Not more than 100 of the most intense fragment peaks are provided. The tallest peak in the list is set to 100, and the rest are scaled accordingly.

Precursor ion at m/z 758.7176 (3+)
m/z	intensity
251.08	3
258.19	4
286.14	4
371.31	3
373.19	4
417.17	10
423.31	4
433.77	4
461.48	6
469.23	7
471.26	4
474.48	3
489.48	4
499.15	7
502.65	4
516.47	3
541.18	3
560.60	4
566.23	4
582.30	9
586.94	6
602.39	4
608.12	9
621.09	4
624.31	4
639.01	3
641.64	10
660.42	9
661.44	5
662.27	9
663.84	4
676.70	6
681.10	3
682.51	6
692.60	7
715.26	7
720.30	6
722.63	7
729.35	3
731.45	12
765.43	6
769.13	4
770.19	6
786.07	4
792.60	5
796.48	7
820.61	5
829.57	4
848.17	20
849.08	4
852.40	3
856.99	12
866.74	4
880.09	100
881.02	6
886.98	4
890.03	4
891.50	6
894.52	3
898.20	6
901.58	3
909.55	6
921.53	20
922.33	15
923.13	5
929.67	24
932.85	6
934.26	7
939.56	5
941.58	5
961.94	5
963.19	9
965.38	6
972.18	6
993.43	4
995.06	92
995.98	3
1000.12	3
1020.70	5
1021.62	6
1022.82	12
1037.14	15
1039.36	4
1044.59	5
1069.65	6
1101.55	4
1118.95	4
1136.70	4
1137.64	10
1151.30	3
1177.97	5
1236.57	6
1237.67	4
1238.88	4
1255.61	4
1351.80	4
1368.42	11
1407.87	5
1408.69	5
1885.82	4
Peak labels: 582.30 is y4 | 796.48 is y6 +TI | 909.55 is y7 +L | 692.60 is y11^2 | 880.09 is y14^2 +PMM(ox) | 929.67 is y15^2 +V | 995.06 is y16^2 +M | 1044.59 is y17^2 +V | 286.14 is b2 +WV | 417.17 is b3 +M | 258.19 is a2
Leading candidate: WVMVPMM(ox)SLHHLTIPYFR - fair, 65%; alternatively WVMVPM(ox)MSLHHLTIPYFR - speculative, 35%
Source protein: Alpha-1-antichymotrypsin (SERPINA3, P01011) | Organism: Homo sapiens

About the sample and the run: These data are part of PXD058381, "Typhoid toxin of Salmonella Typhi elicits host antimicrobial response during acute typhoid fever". Source species: Homo sapiens. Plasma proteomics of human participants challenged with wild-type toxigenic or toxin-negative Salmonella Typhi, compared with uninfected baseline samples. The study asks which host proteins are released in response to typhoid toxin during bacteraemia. Proteins were subjected to digestion with trypsin. Instrument used: LTQ Orbitrap Elite. Fragmentation used: CID. Fragment masses are of low resolution, good to about 0.5 m/z.